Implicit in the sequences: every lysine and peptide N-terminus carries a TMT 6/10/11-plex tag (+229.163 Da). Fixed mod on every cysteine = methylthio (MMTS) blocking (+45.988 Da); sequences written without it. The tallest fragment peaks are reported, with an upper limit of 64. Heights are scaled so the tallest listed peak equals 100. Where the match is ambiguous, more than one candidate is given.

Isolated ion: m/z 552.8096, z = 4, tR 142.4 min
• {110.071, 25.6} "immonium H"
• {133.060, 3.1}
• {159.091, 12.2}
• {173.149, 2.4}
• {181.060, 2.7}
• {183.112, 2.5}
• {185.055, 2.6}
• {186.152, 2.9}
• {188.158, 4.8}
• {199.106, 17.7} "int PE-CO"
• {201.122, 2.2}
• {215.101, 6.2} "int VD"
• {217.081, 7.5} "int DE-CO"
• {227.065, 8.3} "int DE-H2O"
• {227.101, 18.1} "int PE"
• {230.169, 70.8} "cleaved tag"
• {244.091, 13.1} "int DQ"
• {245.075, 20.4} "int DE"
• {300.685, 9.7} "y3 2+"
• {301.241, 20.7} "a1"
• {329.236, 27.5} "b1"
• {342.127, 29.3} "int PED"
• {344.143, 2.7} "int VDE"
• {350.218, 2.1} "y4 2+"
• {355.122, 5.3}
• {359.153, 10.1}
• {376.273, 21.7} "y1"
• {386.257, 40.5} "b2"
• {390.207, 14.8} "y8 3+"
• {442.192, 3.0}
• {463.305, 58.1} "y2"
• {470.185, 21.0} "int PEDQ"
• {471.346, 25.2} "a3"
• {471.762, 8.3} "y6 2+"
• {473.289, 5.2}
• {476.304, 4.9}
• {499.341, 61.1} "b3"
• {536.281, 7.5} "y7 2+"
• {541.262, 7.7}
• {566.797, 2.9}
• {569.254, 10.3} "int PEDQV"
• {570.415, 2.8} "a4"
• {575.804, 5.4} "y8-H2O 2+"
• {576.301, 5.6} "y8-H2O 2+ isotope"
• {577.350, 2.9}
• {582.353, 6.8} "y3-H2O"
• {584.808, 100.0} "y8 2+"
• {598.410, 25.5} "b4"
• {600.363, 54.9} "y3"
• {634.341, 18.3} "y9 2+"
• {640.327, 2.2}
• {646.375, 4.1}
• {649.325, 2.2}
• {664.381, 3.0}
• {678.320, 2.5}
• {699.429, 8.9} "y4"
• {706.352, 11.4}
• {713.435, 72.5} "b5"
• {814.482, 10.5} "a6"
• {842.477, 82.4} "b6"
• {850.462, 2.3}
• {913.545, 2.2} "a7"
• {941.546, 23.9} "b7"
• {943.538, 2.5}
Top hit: VGLVDEVVPEDQVHSK
Match probability: 99%
Molecular formula: C92[13C]8H164N22[15N]2O31
Calculated mass: 2207.2203 Da
Intensity explained: 90%
Bond coverage: 14 of 15
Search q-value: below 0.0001
Measured neutral mass: 2207.209 Da
Order not fixed by the main ion series: D11-Q12

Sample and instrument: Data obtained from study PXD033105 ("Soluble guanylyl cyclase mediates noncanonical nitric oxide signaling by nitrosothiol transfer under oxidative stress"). Species listed for the study: Mus musculus and Rattus norvegicus. Digestion enzyme: trypsin. The data come from Q Exactive HF.